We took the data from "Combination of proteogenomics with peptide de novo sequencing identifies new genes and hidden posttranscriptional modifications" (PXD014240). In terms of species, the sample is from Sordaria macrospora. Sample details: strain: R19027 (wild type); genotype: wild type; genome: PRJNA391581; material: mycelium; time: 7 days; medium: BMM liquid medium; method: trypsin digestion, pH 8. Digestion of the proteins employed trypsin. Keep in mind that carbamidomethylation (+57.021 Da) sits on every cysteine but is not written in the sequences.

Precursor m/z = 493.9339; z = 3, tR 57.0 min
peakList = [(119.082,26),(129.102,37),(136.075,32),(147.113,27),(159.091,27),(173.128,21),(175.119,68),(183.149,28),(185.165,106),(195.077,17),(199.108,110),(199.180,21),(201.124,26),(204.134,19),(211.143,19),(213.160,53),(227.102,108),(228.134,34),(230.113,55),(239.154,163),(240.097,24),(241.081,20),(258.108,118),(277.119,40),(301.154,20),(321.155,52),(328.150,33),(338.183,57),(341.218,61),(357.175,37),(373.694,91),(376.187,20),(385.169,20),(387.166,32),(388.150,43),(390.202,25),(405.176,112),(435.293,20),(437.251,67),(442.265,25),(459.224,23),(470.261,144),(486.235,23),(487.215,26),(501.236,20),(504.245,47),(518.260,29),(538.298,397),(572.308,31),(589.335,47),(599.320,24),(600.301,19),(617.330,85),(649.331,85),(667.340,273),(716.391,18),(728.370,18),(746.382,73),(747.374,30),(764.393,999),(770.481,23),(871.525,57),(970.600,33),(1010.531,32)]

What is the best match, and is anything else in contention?
LVQEFVPETVYR
Confidence: near certain, 99%
Other candidates: none

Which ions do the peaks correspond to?
175.12 (y1+) | 338.18 (y2+) | 437.25 (y3+) | 538.30 (y4+) | 667.34 (y5+) | 764.39 (y6+) | 1010.53 (y8+) | 213.16 (b2+) | 341.22 (b3+) | 470.26 (b4+) | 617.33 (b5+) | 716.39 (b6+) | 321.16 (y2-NH3+) | 649.33 (y5-H2O+) | 746.38 (y6-H2O+) | 747.37 (y6-NH3+) | 373.69 (y6-H2O++) | 599.32 (b5-H2O+) | 600.30 (b5-NH3+) | 185.17 (a2+) | 442.27 (a4+) | 589.34 (a5+) | 173.13 (int(TV-CO)) | 199.11 (int(PE-CO)) | 201.12 (int(TV)) | 227.10 (int(PE)) | 228.13 (int(VQ)) | 230.11 (int(QE-CO)) | 240.10 (int(QE-H2O)) | 258.11 (int(QE)) | 277.12 (int(EF)) | 328.15 (int(PET)) | 357.18 (int(VQE)) | 376.19 (int(EFV)) | 387.17 (int(QEF-H2O)) | 405.18 (int(QEF)) | 504.25 (int(VQEF)) | 136.08 (Imm-Y)

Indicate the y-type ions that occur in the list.
y1, y2, y3, y4, y5, y6 and y8.

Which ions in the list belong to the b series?
b2, b3, b4, b5 and b6.

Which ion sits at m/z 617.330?
That's b5+ at m/z 617.330, in other words the first 5 residues (LVQEF), charge 1+.

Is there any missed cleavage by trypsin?
None were missed.